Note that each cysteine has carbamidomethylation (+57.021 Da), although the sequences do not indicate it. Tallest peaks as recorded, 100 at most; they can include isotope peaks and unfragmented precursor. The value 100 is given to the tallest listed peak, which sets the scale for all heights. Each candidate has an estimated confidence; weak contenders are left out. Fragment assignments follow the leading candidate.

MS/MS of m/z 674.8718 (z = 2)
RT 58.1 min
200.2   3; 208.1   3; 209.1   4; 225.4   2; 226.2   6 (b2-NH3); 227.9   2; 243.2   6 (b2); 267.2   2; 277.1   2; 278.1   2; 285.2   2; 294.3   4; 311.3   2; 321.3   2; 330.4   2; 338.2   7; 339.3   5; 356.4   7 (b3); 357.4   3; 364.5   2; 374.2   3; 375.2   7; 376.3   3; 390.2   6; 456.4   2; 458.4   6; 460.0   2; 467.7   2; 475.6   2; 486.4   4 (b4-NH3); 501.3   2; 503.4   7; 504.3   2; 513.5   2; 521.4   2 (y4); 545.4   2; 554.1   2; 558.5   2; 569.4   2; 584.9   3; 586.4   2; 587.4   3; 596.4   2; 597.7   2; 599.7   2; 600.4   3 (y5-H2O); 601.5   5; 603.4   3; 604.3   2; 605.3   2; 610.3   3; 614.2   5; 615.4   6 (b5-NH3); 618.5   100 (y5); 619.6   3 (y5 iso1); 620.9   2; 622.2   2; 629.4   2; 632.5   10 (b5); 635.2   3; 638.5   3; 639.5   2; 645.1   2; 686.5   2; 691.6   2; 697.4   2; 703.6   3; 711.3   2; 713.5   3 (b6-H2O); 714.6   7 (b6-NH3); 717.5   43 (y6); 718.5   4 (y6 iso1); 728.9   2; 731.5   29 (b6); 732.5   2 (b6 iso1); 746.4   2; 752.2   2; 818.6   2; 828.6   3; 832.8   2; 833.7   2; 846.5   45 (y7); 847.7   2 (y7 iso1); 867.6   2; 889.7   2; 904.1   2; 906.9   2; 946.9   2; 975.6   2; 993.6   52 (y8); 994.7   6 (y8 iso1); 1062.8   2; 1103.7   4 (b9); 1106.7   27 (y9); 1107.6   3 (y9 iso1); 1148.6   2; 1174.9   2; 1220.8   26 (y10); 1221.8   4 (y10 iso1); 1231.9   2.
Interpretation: KNIFEVPFQAR (0.99)
Mods: none; Chemical formula: C63H97N17O16; Calculated mass: 1347.7299 Da; Precursor error: -0.6 ppm; Share of listed intensity explained: 67%; Bonds covered: 8 of 10; Neutral mass: 1347.729 Da

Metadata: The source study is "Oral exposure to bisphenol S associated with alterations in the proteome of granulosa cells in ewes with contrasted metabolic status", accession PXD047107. The sample comes from Ovis aries. The sample: strain: Ile-de-France; material: granulosa cells from preovulatory follicles; fraction: gel band 2. Protease for the digest: trypsin. The instrument was LTQ Orbitrap Velos. Low-resolution MS/MS; allow 0.5 m/z on fragment masses.